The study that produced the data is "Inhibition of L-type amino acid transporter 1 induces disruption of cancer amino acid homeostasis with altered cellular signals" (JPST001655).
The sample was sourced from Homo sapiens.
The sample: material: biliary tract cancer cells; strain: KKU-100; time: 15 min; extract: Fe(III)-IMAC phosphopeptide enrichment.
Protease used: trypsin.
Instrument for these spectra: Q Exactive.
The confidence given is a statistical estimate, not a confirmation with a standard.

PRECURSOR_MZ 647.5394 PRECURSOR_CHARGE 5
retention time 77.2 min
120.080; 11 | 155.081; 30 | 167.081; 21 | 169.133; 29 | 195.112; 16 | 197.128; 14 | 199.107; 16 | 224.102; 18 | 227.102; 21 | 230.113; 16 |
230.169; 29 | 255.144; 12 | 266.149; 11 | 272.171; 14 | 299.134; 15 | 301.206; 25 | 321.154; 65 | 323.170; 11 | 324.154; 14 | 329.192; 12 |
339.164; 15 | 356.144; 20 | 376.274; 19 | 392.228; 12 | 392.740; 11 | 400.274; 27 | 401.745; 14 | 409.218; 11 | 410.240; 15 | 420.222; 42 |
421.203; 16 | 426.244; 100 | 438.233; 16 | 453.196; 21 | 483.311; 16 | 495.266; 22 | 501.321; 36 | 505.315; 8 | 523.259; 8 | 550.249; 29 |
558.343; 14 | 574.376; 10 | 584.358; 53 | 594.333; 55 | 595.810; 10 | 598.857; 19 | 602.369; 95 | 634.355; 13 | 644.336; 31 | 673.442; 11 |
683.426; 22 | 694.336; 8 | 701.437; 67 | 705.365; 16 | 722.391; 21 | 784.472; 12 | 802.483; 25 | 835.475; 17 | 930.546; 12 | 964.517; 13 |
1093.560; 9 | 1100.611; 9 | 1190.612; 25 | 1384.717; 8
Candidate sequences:
  (+229.16)-AVTTVTQSTPVPGPSVPPPEELQVS(+79.97)PGPR, 0.99
Elemental formula: C137[13C]4H231N35[15N]O48P
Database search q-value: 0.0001
Source protein: Host cell factor 1 (HCFC1, P51610)
Position in protein: 1483-1511
Assigned peaks:
* 155.08 = internal PG
* 169.13 = internal PV-CO
* 195.11 = internal PP
* 197.13 = internal PV
* 199.11 = internal TP
* 227.10 = internal PE
* 230.11 = internal TQ
* 230.17 = cleaved tag
* 255.14 = y2-NH3
* 272.17 = y2
* 301.21 = b1
* 324.15 = internal PPE
* 329.19 = y3
* 339.16 = internal PGPS
* 356.14 = internal PEE
* 400.27 = b2
* 409.22 = y4-NH3
* 426.24 = y4
* 438.23 = internal PGPSV
* 453.20 = internal PPEE
* 483.31 = b3-H2O
* 495.27 = y5-H3PO4
* 501.32 = b3
* 550.25 = internal PPPEE
* 574.38 = a4
* 584.36 = b4-H2O
* 594.33 = y6-H3PO4
* 595.81 = y11-H3PO4++
* 602.37 = b4
* 644.34 = y12-H3PO4++
* 673.44 = a5
* 683.43 = b5-H2O
* 694.34 = internal PPEELQ
* 701.44 = b5
* 722.39 = y7-H3PO4
* 784.47 = b6-H2O
* 802.48 = b6
* 835.48 = y8-H3PO4
* 930.55 = b7
* 964.52 = y9-H3PO4
* 1093.56 = y10-H3PO4
* 1100.61 = b9-H2O
* 1190.61 = y11-H3PO4
* 1384.72 = y13-H3PO4